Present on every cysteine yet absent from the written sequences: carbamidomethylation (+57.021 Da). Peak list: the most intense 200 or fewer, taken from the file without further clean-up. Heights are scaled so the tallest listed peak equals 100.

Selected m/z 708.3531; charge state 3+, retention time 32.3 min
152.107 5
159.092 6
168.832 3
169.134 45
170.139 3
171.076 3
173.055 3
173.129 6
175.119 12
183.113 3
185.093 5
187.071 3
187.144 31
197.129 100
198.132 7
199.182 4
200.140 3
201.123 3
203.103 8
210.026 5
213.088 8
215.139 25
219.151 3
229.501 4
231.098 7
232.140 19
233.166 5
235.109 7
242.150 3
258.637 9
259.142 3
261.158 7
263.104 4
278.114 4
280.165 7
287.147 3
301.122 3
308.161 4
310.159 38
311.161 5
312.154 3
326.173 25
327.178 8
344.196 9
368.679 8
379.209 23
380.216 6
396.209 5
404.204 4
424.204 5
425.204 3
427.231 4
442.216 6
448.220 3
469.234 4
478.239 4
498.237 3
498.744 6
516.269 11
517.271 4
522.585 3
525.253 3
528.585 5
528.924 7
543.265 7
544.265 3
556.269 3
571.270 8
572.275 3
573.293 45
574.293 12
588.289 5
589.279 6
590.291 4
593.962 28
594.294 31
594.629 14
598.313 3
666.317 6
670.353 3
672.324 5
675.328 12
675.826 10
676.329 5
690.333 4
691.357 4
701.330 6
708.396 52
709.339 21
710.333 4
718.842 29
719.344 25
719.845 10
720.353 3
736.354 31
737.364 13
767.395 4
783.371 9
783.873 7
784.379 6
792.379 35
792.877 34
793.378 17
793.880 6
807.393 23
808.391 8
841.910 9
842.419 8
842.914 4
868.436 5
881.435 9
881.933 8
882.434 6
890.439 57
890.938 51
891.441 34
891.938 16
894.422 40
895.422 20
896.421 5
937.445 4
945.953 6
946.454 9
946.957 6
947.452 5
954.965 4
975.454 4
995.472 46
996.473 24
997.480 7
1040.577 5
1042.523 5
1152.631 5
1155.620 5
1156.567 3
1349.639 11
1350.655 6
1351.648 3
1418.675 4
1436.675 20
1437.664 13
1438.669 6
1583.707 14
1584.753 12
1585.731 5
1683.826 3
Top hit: LTEPVFSK(+226.08)TSAYGHFGR
P(correct): 90%
Runners-up: none
Mods: biotinylation on K8 | Elemental formula: C97H143N25O27S | Monoisotopic mass: 2122.0306 Da | Precursor mass error: +3.2 ppm | Matched intensity: 73% | Cleavages seen: 15 of 16 | Precursor neutral mass: 2122.037 Da | Stretches of unproven order: L1-T2
Labelled peaks: y1 175.119; a2 187.144; b2-H2O 197.129; b2-H2O isotope 198.132; int(TE-CO) 203.103; int(TE-H2O) 213.088; b2 215.139; int(TE) 231.098; y2 232.140; int(FS) 235.109; y4++ 258.637; y5++ 287.147; b3-H2O 326.173; b3-H2O isotope 327.178; int(PVF) 344.196; y6++ 368.679; y3 379.209; y7++ 404.204; int(SK(+226.08)-H2O) 424.204; int(SK(+226.08)) 442.216; y9++ 498.237; y4 516.269; y4 isotope 517.271; y5-NH3 556.269; int(FSK(+226.08)-H2O) 571.270; int(FSK(+226.08)-H2O) isotope 572.275; y5 573.293; y5 isotope 574.293; int(FSK(+226.08)) 589.279; y14+++ 593.962; y14+++ isotope 594.294; y14+++ 2nd isotope 594.629; y10-H2O++ 666.317; y10++ 675.328; y10++ isotope 675.826; y10++ 2nd isotope 676.329; int(FSK(+226.08)T) 690.333; y11-NH3++ 710.333; y11++ 718.842; y11++ isotope 719.344; y11++ 2nd isotope 719.845; y11++ 3rd isotope 720.353; y6 736.354; y6 isotope 737.364; y12-H2O++ 783.371; y12-H2O++ isotope 783.873; y12-H2O++ 2nd isotope 784.379; y12++ 792.379; y12++ isotope 792.877; y12++ 2nd isotope 793.378; y12++ 3rd isotope 793.880; y7 807.393; y7 isotope 808.391; y13++ 841.910; y13++ isotope 842.419; y13++ 2nd isotope 842.914; y14-H2O++ 881.435; y14-H2O++ isotope 881.933; y14-H2O++ 2nd isotope 882.434; y14++ 890.439; y14++ isotope 890.938; y14++ 2nd isotope 891.441; y14++ 3rd isotope 891.938; y8 894.422; y8 isotope 895.422; y8 2nd isotope 896.421; b15-H2O++ 937.445; y15-H2O++ 945.953; b15++ 946.454; b15++ isotope 946.957; b15++ 2nd isotope 947.452; y15++ 954.965; y9 995.472; y9 isotope 996.473; y9 2nd isotope 997.480; y10 1349.639; y11-H2O 1418.675; y11 1436.675

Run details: Sample conditions: organism: Plasmodium falciparum; strain: NF54; extract: streptavidin pull-down of biotinylated proteins; method: nanoLC-MS/MS Orbitrap Exploris 480 DDA positive mode. The digesting enzyme was trypsin. Fragmentation used: HCD.